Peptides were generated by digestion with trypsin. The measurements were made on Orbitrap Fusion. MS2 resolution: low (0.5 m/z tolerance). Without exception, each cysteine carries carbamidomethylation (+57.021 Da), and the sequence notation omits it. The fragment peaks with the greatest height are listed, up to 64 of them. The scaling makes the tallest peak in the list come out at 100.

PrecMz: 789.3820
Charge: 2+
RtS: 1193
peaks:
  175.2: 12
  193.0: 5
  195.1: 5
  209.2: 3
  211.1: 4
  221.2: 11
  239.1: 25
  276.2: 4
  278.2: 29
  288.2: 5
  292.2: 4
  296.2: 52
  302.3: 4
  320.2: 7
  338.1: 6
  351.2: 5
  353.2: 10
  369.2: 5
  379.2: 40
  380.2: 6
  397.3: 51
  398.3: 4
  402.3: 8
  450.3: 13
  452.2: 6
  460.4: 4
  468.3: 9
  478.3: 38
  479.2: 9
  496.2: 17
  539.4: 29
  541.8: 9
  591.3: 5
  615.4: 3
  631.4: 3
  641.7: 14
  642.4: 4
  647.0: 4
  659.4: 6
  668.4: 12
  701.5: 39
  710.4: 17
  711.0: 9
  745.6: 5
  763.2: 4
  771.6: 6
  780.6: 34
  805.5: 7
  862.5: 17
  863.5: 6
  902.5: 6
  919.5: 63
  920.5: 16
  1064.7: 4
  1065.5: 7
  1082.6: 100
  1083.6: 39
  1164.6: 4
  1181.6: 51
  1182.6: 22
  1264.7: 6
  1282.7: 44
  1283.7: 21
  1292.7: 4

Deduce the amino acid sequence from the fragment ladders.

Since the precursor at m/z 789.3820 has charge 2+, its neutral mass is 1576.749 Da.

y series, reading in from the C-terminus, initial value water plus a proton (19.018):
y1 175.2: +156.2 = R
y2 288.2: +113.0 = L/I
y3 402.3: +114.1 = N
y4 539.4: +137.1 = H
y5 668.4: +129.0 = E
y6 805.5: +137.1 = H
y7 862.5: +57.0 = G
y8 919.5: +57.0 = G
y9 1082.6: +163.1 = Y
y10 1181.6: +99.0 = V
y11 1282.7: +101.1 = T
The gap from the last y ion to the whole peptide (MH+) is 295.1, which corresponds to residues not identified by this step

Take a proton (1.007) as the start and read the b series from the N-terminus:
b? 296.2: +295.2 = residues not identified by this step
b? 397.3: +101.1 = T
b? 496.2: +98.9 = V
b? 659.4: +163.2 = Y

That gives <gap 295.2>TVYGGHEHNLR; these steps do not settle the rest. L = Leu or Ile.

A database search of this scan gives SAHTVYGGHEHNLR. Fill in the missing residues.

Gap 295.2 -> SAH (295.128)
Peptide mass: 1576.749 Da (calculated).

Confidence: very strong, 99%
Interpreted peaks:
y1 175.2
b3-H2O 278.2
y2 288.2
b3 296.2
a4 369.2
b4-H2O 379.2
b4 397.3
b4 isotope 398.3
y3 402.3
y8++ 460.4
a5 468.3
b5-H2O 478.3
b5-H2O isotope 479.2
b5 496.2
y4 539.4
y9++ 541.8
y10++ 591.3
a6 631.4
b6 659.4
y5 668.4
y12-H2O++ 701.5
y12++ 710.4
p-H2O++ 780.6
y6 805.5
y7 862.5
y7 isotope 863.5
y8-NH3 902.5
y8 919.5
y8 isotope 920.5
y9-H2O 1064.7
y9-NH3 1065.5
y9 1082.6
y9 isotope 1083.6
y10-NH3 1164.6
y10 1181.6
y10 isotope 1182.6
y11-H2O 1264.7
y11 1282.7
y11 isotope 1283.7